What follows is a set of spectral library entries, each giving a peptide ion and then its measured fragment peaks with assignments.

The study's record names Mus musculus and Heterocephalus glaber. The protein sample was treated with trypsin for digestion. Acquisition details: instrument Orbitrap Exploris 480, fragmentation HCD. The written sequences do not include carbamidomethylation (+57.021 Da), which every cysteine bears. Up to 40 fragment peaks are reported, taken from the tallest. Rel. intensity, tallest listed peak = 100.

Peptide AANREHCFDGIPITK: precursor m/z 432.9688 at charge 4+
110.071 23 immonium H
120.081 39 immonium F
129.102 40 y1-H2O
143.118 32
147.114 21 y1
183.149 35
199.536 14
215.138 15 int IT
227.929 58
227.961 39
229.653 72 y4²⁺
243.146 16
248.160 71 y2
252.109 16
274.089 17
326.169 28
361.245 19 y3
374.680 16
396.720 25
406.185 54
410.727 16
411.177 55 b7-H2O²⁺
411.727 27
420.182 38 b7²⁺
423.133 14 int CFD
458.300 72 y4
479.718 17
485.284 51
494.219 14
544.226 16
551.227 54 b9²⁺
565.748 23
579.742 100 b10²⁺
588.255 17
604.357 32
632.351 83
679.328 64 b6
842.514 30
979.396 14
1049.452 14
Confidence in the match: 99%

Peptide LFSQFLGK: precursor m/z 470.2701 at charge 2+
120.081 83 immonium F
129.102 8 y1-H2O
130.086 3 y1-NH3
147.113 5 y1
186.124 4 y2-H2O
204.134 24 y2
216.098 29 int SQ
227.921 2
227.951 10
233.165 78 a2
235.109 2 int FS
261.160 14 b2
276.135 2 int QF
317.219 29 y3
345.156 6 int FSQ-H2O
346.140 2
363.167 49 int FSQ
389.218 2 int QFL
448.256 4 a4
458.239 3 b4-H2O
459.229 2 b4-NH3
464.287 32 y4
476.252 7 b4
477.250 2
482.238 5
510.234 8 int FSQF
533.275 3
574.332 3
575.321 7 y5-NH3
578.297 2
592.347 7 y5
595.326 3 a5
605.311 3 b5-H2O
623.317 3 b5
661.368 3 y6-H2O
662.351 3 y6-NH3
679.378 100 y6
689.362 4
808.435 9 y7-H2O
826.447 45 y7
Confidence in the match: 99%